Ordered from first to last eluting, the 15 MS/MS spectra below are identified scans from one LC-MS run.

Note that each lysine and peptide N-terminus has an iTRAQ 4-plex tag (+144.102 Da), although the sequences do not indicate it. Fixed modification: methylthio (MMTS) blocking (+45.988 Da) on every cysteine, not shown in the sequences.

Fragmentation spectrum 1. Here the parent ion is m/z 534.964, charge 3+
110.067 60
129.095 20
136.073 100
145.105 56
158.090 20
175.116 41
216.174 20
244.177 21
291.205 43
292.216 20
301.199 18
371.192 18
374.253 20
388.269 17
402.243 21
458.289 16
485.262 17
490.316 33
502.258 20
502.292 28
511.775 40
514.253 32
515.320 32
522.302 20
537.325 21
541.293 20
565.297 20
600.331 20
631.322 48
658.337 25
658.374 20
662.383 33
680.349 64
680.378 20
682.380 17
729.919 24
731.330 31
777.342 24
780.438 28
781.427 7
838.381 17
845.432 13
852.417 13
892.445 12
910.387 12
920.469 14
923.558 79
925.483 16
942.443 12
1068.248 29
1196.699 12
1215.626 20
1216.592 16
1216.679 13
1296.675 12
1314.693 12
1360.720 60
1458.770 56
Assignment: VYGTDKEYALR
Match probability: 95%
Modifications: only the fixed ones
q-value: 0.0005
Precursor neutral mass: 1601.870 Da
Assigned peaks: 136.073 = imm(Y) | 158.090 = y1-NH3 | 175.116 = y1 | 244.177 = b1 | 522.302 = y4 | 541.293 = b7^2+ | 658.337 = b9^2+ | 680.349 = b5 | 923.558 = y6

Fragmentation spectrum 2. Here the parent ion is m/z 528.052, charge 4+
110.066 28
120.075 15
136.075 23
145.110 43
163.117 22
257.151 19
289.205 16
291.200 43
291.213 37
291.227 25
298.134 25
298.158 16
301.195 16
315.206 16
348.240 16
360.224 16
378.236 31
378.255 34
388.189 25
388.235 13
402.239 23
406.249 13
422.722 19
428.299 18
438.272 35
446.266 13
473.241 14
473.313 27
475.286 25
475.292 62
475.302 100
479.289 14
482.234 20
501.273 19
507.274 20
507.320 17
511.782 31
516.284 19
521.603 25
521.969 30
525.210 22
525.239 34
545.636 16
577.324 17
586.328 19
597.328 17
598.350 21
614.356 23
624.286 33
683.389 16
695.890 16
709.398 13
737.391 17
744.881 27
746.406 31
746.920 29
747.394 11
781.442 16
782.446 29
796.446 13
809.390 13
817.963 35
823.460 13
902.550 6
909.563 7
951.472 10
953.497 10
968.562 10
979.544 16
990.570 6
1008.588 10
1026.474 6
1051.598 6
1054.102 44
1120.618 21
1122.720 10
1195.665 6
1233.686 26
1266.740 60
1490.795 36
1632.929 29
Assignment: NPDEKPLIAPEAAPSK
Match probability: 90%
Modifications: only the fixed ones
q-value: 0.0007
Precursor neutral mass: 2108.179 Da
Assigned peaks: 145.110 = intact tag | 291.213 = y1 | 475.302 = y3 | 598.350 = b8^2+ | 746.406 = y6 | 746.920 = b11^2+ | 782.446 = b12^2+ | 817.963 = b13^2+ | 1266.740 = b9

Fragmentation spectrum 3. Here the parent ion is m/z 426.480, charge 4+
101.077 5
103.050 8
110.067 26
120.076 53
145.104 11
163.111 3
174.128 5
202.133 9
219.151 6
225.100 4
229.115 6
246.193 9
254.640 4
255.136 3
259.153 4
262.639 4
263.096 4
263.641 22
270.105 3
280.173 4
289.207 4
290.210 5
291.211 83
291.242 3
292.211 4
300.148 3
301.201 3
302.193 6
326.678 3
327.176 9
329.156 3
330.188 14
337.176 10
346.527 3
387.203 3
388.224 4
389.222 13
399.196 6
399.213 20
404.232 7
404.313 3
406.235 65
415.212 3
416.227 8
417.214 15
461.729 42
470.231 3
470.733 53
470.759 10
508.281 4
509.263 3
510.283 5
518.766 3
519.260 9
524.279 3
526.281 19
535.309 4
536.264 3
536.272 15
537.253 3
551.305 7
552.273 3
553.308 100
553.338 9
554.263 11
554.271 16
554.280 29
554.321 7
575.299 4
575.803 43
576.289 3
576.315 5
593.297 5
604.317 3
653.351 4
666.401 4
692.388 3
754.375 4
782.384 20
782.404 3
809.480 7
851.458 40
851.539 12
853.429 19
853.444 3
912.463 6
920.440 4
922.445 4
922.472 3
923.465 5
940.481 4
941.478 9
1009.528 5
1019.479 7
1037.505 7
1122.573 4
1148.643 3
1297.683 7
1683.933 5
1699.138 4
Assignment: GQSHVEASPLFDK
Match probability: 99%
Modifications: only the fixed ones
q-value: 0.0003
Precursor neutral mass: 1701.891 Da
Assigned peaks: 202.133 = b1 | 291.211 = y1 | 302.193 = a2 | 327.176 = b5^2+ | 330.188 = b2 | 388.224 = y2-H2O | 389.222 = a3 | 399.213 = b3-H2O | 406.235 = y2 | 417.214 = b3 | 461.729 = b8-H2O^2+ | 470.733 = b8^2+ | 519.260 = b9^2+ | 526.281 = a4 | 535.309 = y3-H2O | 536.272 = b4-H2O | 537.253 = b4-NH3 | 553.308 = y3 | 554.280 = b4 | 575.803 = b10^2+ | 653.351 = b5 | 666.401 = y4 | 782.384 = b6 | 853.429 = b7 | 922.445 = b8-H2O | 1037.505 = b9 | 1297.683 = b11

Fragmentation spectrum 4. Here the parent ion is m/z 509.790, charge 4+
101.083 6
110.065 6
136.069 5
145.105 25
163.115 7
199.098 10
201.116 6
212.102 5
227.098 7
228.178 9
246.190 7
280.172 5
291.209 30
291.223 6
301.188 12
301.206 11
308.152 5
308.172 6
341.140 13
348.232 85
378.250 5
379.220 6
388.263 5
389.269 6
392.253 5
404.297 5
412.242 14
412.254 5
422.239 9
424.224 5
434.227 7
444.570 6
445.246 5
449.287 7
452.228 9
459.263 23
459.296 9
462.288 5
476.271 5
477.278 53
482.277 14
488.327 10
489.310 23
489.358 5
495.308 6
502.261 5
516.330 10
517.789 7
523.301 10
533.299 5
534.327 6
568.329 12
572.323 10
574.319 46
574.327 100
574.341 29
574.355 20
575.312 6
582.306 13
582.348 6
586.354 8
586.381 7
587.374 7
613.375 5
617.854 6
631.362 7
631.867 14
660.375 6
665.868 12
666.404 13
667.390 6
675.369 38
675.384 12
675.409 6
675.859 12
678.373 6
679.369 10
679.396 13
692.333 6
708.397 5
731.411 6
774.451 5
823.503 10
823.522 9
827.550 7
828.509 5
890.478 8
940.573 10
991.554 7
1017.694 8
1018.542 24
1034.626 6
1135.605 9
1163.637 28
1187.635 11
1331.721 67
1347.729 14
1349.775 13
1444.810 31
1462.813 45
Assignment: YGSVKPNEVSIPEGK
Match probability: 99%
Modifications: only the fixed ones
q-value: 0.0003
Precursor neutral mass: 2035.131 Da
Assigned peaks: 308.172 = b1 | 348.232 = y2 | 379.220 = y6-NH3^2+ | 412.254 = b5^2+ | 424.224 = a3 | 452.228 = b3 | 459.263 = y3-H2O | 477.278 = y3 | 516.330 = int(GSVK) | 517.789 = b7^2+ | 574.327 = y4 | 675.369 = b10^2+ | 774.451 = y6 | 823.503 = b5 | 1163.637 = b8 | 1331.721 = b10-H2O | 1444.810 = b11-H2O | 1462.813 = b11

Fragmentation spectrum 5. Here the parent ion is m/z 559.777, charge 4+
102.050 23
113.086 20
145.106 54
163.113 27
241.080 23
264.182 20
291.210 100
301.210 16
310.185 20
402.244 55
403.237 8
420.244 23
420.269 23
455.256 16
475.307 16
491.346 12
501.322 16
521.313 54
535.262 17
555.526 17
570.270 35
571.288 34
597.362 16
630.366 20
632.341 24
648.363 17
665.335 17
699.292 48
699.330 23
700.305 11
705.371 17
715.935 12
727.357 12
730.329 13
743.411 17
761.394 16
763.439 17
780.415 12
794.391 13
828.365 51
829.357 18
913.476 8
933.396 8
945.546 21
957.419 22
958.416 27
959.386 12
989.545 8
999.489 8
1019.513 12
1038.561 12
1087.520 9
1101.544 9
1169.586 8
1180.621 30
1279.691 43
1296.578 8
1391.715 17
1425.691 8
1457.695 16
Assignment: FYDEEEVKEEETEK
Match probability: 95%
Modifications: only the fixed ones
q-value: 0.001
Precursor neutral mass: 2235.079 Da
Assigned peaks: 264.182 = a1 | 291.210 = y1 | 402.244 = y2-H2O | 403.237 = y2-NH3 | 521.313 = y3 | 555.526 = precursor-NH3^4+ | 570.270 = b3 | 632.341 = y4-H2O | 761.394 = y5-H2O | 828.365 = b5 | 1180.621 = y7 | 1279.691 = y8 | 1391.715 = y9-NH3 | 1457.695 = b9

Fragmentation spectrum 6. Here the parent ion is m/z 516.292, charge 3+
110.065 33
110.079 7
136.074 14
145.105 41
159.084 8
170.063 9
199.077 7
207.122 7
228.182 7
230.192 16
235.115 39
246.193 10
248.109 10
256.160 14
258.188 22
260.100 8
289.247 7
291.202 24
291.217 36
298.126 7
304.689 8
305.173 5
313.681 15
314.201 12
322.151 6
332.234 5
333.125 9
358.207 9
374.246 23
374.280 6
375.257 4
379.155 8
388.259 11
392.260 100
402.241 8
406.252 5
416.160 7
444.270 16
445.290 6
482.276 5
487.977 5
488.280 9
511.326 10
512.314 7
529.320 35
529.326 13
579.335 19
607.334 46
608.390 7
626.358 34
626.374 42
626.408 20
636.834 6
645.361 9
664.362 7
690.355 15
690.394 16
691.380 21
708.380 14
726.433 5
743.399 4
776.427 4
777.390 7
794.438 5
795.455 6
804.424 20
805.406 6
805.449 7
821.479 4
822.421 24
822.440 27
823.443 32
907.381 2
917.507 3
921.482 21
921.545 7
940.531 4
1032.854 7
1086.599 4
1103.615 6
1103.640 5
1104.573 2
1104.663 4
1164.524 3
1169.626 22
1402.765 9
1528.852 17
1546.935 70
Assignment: IWYTNVPHTK
Match probability: 99%
Modifications: only the fixed ones
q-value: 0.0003
Precursor neutral mass: 1545.854 Da
Assigned peaks: 136.074 = imm(Y) | 256.160 = y3-H2O^2+ | 258.188 = b1 | 291.217 = y1 | 304.689 = y4-H2O^2+ | 305.173 = y4-NH3^2+ | 374.246 = y2-H2O | 392.260 = y2 | 444.270 = b2 | 529.320 = y3 | 579.335 = a3 | 607.334 = b3 | 626.374 = y4 | 636.834 = y9-NH3^2+ | 708.380 = b4 | 804.424 = b5-H2O | 805.406 = b5-NH3 | 821.479 = y6-H2O | 822.421 = b5 | 921.482 = b6 | 940.531 = y7

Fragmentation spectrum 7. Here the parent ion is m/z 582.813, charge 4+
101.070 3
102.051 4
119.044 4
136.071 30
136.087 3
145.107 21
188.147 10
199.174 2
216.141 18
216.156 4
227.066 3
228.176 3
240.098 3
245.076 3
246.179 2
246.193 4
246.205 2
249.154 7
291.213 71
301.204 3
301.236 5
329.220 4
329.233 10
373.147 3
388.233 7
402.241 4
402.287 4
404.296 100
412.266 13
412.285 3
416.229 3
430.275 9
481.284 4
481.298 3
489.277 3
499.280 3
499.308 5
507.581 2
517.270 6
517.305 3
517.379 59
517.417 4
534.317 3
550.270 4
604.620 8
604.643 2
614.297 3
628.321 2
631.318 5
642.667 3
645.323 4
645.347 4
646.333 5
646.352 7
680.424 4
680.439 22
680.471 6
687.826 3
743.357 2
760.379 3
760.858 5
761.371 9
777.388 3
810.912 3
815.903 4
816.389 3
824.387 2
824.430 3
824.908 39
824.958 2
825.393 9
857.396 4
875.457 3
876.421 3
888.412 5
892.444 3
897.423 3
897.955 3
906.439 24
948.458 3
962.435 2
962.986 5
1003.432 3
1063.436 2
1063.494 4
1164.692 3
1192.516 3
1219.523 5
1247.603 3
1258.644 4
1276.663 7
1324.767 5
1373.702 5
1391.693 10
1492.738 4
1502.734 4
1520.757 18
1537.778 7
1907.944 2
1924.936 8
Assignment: AITSEDNEKDEQYLLK
Match probability: 99%
Modifications: only the fixed ones
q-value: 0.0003
Precursor neutral mass: 2327.223 Da
Assigned peaks: 101.070 = imm(Q) | 227.066 = int(ED-H2O) | 245.076 = int(ED) | 291.213 = y1 | 301.236 = a2 | 329.233 = b2 | 388.233 = int(KD) | 402.287 = a3 | 404.296 = y2 | 412.266 = b3-H2O | 430.275 = b3 | 499.308 = b4-H2O | 517.270 = int(EKD) | 517.305 = b4 | 517.379 = y3 | 604.643 = y12^3+ | 631.318 = int(DNEK) | 646.352 = b5 | 680.439 = y4 | 687.826 = b10-NH3^2+ | 743.357 = b6-H2O | 760.858 = b11^2+ | 761.371 = b6 | 815.903 = b12-H2O^2+ | 816.389 = b12-NH3^2+ | 824.908 = b12^2+ | 857.396 = b7-H2O | 897.423 = b13-H2O^2+ | 897.955 = y12-NH3^2+ | 906.439 = b13^2+ | 962.986 = b14^2+ | 1258.644 = b9-H2O | 1276.663 = b9 | 1324.767 = y8 | 1373.702 = b10-H2O | 1391.693 = b10 | 1492.738 = a11 | 1502.734 = b11-H2O | 1520.757 = b11 | 1907.944 = b14-NH3 | 1924.936 = b14

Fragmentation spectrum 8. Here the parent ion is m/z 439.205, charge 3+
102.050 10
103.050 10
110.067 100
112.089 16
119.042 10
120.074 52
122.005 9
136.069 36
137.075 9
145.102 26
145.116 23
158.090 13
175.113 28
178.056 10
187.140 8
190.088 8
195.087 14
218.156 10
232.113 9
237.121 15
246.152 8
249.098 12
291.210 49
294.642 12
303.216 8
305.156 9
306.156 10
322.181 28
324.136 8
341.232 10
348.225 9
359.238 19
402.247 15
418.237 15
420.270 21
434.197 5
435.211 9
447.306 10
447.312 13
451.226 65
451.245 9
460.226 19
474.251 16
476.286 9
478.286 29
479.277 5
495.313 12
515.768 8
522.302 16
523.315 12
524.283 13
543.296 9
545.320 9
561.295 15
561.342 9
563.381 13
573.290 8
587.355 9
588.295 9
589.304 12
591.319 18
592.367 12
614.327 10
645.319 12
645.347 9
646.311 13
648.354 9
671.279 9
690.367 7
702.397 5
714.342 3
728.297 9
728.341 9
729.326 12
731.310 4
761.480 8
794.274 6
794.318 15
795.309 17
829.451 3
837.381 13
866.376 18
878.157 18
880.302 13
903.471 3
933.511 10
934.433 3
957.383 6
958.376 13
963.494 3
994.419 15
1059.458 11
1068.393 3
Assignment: ITYCGHEFR
Match probability: 99%
Modifications: only the fixed ones
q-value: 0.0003
Precursor neutral mass: 1314.593 Da
Assigned peaks: 158.090 = y1-NH3 | 294.642 = y4^2+ | 305.156 = y2-NH3 | 322.181 = y2 | 341.232 = b2-H2O | 359.238 = b2 | 434.197 = y3-NH3 | 451.226 = y3 | 522.302 = b3 | 588.295 = y4 | 645.319 = y5 | 794.318 = y6 | 957.383 = y7 | 994.419 = b7

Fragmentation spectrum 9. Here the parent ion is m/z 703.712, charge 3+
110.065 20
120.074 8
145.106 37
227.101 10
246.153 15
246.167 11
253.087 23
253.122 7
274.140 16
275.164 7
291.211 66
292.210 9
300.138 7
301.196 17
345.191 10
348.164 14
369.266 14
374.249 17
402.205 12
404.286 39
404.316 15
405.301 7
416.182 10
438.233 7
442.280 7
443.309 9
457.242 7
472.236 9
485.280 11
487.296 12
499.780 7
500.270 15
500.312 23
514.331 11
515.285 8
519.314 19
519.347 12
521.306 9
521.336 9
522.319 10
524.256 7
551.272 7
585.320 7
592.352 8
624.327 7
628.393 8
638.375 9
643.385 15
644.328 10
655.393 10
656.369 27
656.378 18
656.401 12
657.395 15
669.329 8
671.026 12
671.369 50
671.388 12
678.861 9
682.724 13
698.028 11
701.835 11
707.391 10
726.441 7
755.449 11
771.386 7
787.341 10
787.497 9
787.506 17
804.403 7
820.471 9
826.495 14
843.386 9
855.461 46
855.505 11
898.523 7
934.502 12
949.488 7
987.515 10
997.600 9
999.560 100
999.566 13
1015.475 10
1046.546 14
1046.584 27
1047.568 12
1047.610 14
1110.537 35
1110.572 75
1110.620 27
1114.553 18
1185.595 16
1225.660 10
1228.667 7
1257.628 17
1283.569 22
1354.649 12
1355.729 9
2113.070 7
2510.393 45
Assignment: EAGIKPDPEIDAFM(+15.99)K
Match probability: 99%
Modifications: oxidation on M14
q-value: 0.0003
Organism: Arabidopsis thaliana
Precursor neutral mass: 2108.114 Da
Assigned peaks: 246.153 = a1 | 291.211 = y1 | 345.191 = b2 | 374.249 = y2-CH4SO | 402.205 = b3 | 487.296 = a4 | 515.285 = b4 | 585.320 = y3 | 592.352 = y4-CH4SO | 698.028 = precursor-NH3^3+ | 771.386 = y5 | 787.497 = b5 | 820.471 = y6-CH4SO | 999.566 = b7 | 1110.572 = y8 | 1225.660 = b9

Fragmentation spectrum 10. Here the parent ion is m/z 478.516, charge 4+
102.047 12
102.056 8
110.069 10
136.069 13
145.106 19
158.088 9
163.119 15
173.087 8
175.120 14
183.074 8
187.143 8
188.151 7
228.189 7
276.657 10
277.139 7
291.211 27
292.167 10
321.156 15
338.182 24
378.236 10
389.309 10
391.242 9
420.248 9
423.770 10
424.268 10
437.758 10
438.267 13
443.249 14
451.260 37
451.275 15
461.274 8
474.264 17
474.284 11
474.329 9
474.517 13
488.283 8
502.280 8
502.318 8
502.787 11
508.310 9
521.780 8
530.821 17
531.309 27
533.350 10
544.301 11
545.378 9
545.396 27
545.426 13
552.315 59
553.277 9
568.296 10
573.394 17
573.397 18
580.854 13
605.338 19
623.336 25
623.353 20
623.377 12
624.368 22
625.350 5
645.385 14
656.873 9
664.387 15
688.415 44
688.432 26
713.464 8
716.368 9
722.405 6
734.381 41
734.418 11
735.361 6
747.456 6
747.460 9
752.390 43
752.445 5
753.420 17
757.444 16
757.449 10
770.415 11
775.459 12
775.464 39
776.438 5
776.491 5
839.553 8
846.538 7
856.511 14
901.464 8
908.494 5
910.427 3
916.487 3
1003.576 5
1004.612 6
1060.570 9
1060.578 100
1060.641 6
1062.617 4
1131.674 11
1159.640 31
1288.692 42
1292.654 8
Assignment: KGVDSVEGVEATLYR
Match probability: 98%
Modifications: only the fixed ones
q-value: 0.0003
Precursor neutral mass: 1910.035 Da
Assigned peaks: 175.120 = y1 | 276.657 = y4^2+ | 321.156 = y2-NH3 | 338.182 = y2 | 389.309 = a1 | 437.758 = b6^2+ | 451.260 = y3 | 474.264 = precursor-NH3^4+ | 474.329 = b2 | 474.517 = precursor-NH3^4+ M+1 | 502.280 = b7^2+ | 545.396 = a3 | 552.315 = y4 | 573.397 = b3 | 605.338 = y5-H2O | 623.353 = y5 | 688.415 = b4 | 734.381 = y6-H2O | 735.361 = y6-NH3 | 747.456 = a5 | 752.390 = y6 | 757.444 = b5-H2O | 775.459 = b5 | 856.511 = b6-H2O | 908.494 = y8 | 1003.576 = b7 | 1060.578 = b8 | 1159.640 = b9 | 1288.692 = b10

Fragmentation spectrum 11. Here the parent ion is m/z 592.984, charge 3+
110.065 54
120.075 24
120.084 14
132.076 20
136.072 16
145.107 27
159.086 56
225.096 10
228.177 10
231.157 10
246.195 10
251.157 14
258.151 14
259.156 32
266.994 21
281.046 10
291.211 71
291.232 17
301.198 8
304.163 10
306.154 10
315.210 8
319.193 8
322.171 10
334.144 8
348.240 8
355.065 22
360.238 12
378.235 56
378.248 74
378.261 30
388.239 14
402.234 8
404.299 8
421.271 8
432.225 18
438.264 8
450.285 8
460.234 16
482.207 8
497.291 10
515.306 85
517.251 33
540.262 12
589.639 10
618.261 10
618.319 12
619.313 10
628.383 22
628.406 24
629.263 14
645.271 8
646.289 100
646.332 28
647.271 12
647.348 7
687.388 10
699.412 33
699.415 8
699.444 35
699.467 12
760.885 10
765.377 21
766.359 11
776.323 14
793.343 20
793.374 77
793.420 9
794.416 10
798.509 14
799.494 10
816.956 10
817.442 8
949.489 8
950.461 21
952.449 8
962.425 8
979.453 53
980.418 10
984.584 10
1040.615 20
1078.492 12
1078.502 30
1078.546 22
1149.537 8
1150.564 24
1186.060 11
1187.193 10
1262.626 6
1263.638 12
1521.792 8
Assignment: NSNGEFWVALHSK
Match probability: 99%
Modifications: only the fixed ones
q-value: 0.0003
Precursor neutral mass: 1775.930 Da
Assigned peaks: 231.157 = a1 | 259.156 = b1 | 291.211 = y1 | 360.238 = y2-H2O | 378.248 = y2 | 432.225 = a3 | 460.234 = b3 | 497.291 = y3-H2O | 515.306 = y3 | 517.251 = b4 | 628.383 = y4 | 629.263 = b5-NH3 | 646.289 = b5 | 699.415 = y5 | 776.323 = b6-NH3 | 793.374 = b6 | 798.509 = y6 | 962.425 = b7-NH3 | 979.453 = b7 | 984.584 = y7 | 1078.502 = b8 | 1149.537 = b9 | 1262.626 = b10

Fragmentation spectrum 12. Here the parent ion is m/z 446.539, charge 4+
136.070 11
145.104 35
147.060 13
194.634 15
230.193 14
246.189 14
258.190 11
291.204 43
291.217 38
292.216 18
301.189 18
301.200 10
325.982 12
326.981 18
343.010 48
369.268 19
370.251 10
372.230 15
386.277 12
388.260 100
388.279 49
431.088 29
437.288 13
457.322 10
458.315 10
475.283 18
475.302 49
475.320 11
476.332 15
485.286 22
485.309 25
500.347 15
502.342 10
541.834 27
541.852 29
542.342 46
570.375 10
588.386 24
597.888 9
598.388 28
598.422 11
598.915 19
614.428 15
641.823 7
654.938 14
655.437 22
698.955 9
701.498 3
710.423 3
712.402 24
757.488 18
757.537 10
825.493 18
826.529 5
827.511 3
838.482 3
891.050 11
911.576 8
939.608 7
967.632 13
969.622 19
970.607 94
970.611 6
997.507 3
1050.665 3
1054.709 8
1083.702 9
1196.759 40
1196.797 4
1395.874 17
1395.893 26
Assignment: LNIKPDIILSPK
Match probability: 99%
Modifications: only the fixed ones
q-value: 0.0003
Precursor neutral mass: 1782.127 Da
Assigned peaks: 194.634 = y2^2+ | 258.190 = b1 | 291.217 = y1 | 370.251 = b4-H2O^2+ | 372.230 = b2 | 388.260 = y2 | 457.322 = a3 | 475.302 = y3 | 485.286 = int(KPD) | 485.309 = b6^2+ | 541.852 = b7^2+ | 570.375 = y4-H2O | 588.386 = y4 | 598.388 = b8^2+ | 654.938 = b9^2+ | 655.437 = b9^2+ M+1 | 911.576 = y7-H2O | 1395.874 = b10

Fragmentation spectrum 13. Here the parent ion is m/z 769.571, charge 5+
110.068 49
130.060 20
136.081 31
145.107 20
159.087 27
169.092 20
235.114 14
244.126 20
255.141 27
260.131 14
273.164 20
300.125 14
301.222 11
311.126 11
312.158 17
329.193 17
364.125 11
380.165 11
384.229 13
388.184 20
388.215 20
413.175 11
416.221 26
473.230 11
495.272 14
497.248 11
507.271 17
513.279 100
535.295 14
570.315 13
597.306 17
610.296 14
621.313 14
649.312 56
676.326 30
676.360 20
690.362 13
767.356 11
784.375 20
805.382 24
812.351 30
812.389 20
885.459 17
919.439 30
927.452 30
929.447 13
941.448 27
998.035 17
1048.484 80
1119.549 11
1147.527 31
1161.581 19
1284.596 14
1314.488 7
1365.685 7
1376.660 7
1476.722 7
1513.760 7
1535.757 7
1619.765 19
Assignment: QDFNYPTHHPAVSGWIIGDSTSQIENEYPSGPR
Match probability: 90%
Modifications: only the fixed ones
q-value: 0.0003
Precursor neutral mass: 3842.819 Da
Assigned peaks: 255.141 = y2-NH3 | 273.164 = b1 | 329.193 = y3 | 416.221 = y4 | 473.230 = int(PTHH) | 495.272 = y5-H2O | 507.271 = a3 | 513.279 = y5 | 621.313 = a4 | 649.312 = b4 | 805.382 = y7 | 919.439 = y8 | 941.448 = b15^2+ | 1048.484 = y9 | 1147.527 = b8 | 1284.596 = b9 | 1376.660 = y12

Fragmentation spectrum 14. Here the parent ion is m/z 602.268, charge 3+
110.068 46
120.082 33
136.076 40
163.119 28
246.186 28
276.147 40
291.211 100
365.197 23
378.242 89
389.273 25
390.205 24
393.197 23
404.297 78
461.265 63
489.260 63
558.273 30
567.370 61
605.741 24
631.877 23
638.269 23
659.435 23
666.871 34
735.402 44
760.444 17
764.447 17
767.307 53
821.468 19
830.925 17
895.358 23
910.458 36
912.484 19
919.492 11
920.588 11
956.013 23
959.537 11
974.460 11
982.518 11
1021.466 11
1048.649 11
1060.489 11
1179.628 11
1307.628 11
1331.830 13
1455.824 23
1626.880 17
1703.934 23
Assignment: MNVCEQCGHYLK
Match probability: 99%
Modifications: only the fixed ones
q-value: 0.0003
Organism: Arabidopsis thaliana
Precursor neutral mass: 1803.782 Da
Assigned peaks: 136.076 = imm(Y) | 276.147 = b1 | 291.211 = y1 | 404.297 = y2 | 461.265 = a3 | 489.260 = b3 | 567.370 = y3 | 638.269 = b4 | 767.307 = b5 | 895.358 = b6 | 1021.466 = y7-NH3

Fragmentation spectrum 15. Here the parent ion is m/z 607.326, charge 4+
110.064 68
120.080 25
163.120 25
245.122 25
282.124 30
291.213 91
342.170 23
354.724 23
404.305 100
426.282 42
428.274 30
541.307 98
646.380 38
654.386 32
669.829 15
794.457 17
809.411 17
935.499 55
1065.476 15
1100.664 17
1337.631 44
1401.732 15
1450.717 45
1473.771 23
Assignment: APLDLPDSATVADLQEAFHK
Match probability: 90%
Modifications: only the fixed ones
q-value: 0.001
Precursor neutral mass: 2425.275 Da
Assigned peaks: 120.080 = imm(F) | 291.213 = y1 | 426.282 = b3 | 428.274 = y2 | 541.307 = b4 | 646.380 = y4 | 654.386 = b5 | 935.499 = b8-H2O | 1473.771 = y12

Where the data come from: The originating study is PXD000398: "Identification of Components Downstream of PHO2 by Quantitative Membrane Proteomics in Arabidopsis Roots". This one is from Arabidopsis thaliana. Root membrane proteins were digested with trypsin, labelled with iTRAQ 4-plex and fractionated by SCX. LC-MS/MS ran on a Waters Q-TOF Premier (replicate 1) or an AB SCIEX TripleTOF 5600 (replicates 2 and 3). Recorded for this sample: material: root; fraction: SCX fraction 48. Enzyme: trypsin. The peptides were measured on TripleTOF 5600.